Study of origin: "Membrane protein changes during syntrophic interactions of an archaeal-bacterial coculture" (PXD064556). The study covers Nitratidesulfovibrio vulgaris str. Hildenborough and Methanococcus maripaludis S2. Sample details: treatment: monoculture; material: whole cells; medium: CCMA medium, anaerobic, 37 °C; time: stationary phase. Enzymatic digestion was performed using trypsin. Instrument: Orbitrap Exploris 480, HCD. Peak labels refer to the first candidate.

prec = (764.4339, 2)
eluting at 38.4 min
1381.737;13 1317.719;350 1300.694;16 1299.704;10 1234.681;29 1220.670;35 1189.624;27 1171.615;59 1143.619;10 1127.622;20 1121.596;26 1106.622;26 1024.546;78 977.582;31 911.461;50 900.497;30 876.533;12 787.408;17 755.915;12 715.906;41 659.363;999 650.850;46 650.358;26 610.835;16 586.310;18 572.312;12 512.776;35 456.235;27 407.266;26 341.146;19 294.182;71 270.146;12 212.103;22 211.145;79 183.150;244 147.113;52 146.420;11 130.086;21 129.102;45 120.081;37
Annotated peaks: b3-H2O = 270.146, precursor-NH3²⁺ = 755.915, y6 = 787.408, y7 = 900.497, b10-NH3 = 1121.596, y9 = 1127.622
Interpretation: SSILNILYYASKR
Confidence: fair, 80%
Runners-up: something else [speculative, 20%]